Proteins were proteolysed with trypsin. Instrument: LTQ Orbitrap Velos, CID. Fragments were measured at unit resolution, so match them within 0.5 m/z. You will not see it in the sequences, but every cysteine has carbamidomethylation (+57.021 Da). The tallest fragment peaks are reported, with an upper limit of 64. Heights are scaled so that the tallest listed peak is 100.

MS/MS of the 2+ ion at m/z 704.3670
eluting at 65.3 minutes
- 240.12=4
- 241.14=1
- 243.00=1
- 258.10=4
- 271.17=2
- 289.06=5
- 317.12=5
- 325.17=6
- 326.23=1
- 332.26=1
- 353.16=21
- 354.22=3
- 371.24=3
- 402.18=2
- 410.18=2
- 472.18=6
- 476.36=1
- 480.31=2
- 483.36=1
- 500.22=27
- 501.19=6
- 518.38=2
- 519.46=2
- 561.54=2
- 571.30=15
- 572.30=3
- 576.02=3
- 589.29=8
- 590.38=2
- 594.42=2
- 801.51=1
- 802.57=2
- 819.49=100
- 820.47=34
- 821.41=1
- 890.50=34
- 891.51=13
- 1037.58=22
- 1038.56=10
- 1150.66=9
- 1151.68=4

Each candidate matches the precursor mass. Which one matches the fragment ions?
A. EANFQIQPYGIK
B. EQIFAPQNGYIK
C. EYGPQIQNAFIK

Answer: B

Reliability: 99%
Ion assignments:
y(4)	480.31
y(5)	594.42
y(7)	819.49
y(8)	890.50
y(9)	1037.58
y(10)	1150.66
y(10) 2+	576.02
b(2)	258.10
b(3)	371.24
b(5)	589.29
y(7)-NH3	802.57
b(2)-H2O	240.12
b(3)-H2O	353.16
b(4)-H2O	500.22
b(5)-H2O	571.30
b(5) isotope	590.38
y(7) isotope	820.47
y(8) isotope	891.51
y(9) isotope	1038.56
y(10) isotope	1151.68